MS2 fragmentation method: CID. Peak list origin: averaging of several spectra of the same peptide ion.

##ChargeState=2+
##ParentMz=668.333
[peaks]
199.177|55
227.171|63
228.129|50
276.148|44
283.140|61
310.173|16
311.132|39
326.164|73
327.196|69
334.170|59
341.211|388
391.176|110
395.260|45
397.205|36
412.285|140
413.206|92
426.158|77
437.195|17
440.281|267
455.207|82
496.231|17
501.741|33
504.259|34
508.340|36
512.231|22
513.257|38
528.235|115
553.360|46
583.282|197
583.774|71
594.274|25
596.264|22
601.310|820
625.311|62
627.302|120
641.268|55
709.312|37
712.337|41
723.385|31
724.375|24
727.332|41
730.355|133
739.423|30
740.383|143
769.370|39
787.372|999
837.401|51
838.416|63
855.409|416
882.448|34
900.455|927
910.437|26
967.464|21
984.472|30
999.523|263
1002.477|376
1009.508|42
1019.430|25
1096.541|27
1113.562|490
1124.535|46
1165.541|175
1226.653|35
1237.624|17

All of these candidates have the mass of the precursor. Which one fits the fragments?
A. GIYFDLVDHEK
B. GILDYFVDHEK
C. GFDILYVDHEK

A, GIYFDLVDHEK. How many b and y ions does each candidate match? 11 for A, 6 for B and 4 for C.

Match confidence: very high
Fragment matches:
y2: 276.148
y3: 413.206
y4: 528.235
y5: 627.302
y6: 740.383
y7: 855.409
y8: 1002.477
y8 2+: 501.741
y9: 1165.541
b3: 334.170
b5: 596.264
y7-H2O: 837.401
y8-H2O: 984.472
int(YFD): 426.158